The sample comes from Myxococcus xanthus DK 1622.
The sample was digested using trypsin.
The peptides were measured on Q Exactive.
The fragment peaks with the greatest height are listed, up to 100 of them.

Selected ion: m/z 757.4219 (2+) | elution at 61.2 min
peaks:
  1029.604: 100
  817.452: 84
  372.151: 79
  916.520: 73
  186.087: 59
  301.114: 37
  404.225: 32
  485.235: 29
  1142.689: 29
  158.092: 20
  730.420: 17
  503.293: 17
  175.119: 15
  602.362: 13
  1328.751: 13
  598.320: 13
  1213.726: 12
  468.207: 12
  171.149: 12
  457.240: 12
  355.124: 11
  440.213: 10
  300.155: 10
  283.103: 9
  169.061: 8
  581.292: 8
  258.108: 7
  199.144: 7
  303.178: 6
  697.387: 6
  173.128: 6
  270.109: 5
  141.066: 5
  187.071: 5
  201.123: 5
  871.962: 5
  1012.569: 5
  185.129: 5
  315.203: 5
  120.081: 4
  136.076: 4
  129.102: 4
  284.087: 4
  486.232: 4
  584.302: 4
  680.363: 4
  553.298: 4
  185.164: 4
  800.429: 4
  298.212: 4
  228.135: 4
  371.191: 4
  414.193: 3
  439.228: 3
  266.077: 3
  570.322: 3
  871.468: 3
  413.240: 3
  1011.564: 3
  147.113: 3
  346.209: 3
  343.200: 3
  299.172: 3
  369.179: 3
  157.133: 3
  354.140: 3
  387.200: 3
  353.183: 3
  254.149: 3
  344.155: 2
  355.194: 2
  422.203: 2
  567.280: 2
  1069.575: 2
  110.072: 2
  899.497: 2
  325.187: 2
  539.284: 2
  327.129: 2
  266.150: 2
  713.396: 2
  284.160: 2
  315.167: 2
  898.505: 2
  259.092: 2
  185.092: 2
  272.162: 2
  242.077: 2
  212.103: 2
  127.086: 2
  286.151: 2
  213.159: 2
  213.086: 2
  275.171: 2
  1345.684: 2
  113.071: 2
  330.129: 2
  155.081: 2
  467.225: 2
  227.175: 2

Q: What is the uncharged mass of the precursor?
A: The value is 1512.829 Da, the product of (m/z − 1.00728) and 2.

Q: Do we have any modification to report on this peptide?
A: Modifications to report: none.

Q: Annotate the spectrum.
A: 157.133 -> internal AI-CO, 158.092 -> a2, 169.061 -> b2-NH3, 171.149 -> internal VV-CO, 173.128 -> internal VT-CO, 175.119 -> y1, 185.129 -> internal AI, 185.164 -> internal LV-CO, 186.087 -> b2, 187.071 -> internal AD, 199.144 -> internal VV, 201.123 -> internal VT, 213.159 -> internal LV, 227.175 -> internal IL, 228.135 -> internal QV, 258.108 -> internal ADA, 283.103 -> b3-H2O, 284.087 -> b3-NH3, 286.151 -> y2-NH3, 298.212 -> internal AIL, 300.155 -> internal DAI, 301.114 -> b3, 303.178 -> y2, 315.167 -> internal VSQ, 344.155 -> a4, 354.140 -> b4-H2O, 355.124 -> b4-NH3, 371.191 -> internal ADAI, 372.151 -> b4, 387.200 -> y3-NH3, 404.225 -> y3, 413.240 -> internal DAIL, 457.240 -> a5, 467.225 -> b5-H2O, 468.207 -> b5-NH3, 485.235 -> b5, 503.293 -> y4, 570.322 -> a6, 581.292 -> b6-NH3, 598.320 -> b6, 602.362 -> y5, 680.363 -> b7-NH3, 697.387 -> b7, 713.396 -> y6-NH3, 730.420 -> y6, 800.429 -> y7-NH3, 817.452 -> y7, 898.505 -> y8-H2O, 899.497 -> y8-NH3, 916.520 -> y8, 1012.569 -> y9-NH3, 1029.604 -> y9, 1142.689 -> y10, 1213.726 -> y11, 1328.751 -> y12

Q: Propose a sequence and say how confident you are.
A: NADAILVSQVVTQR
Conf.: 0.99
Competing matches: none close

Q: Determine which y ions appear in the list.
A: y1, y2, y3, y4, y5, y6, y7, y8, y9, y10, y11 and y12.

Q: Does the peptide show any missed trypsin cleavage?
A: Missed sites: 0.

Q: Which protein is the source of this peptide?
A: D-lysine 5,6-aminomutase, beta subunit (kamE, Q1D464), residues 167 to 180.

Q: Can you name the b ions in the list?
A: b2, b3, b4, b5, b6 and b7.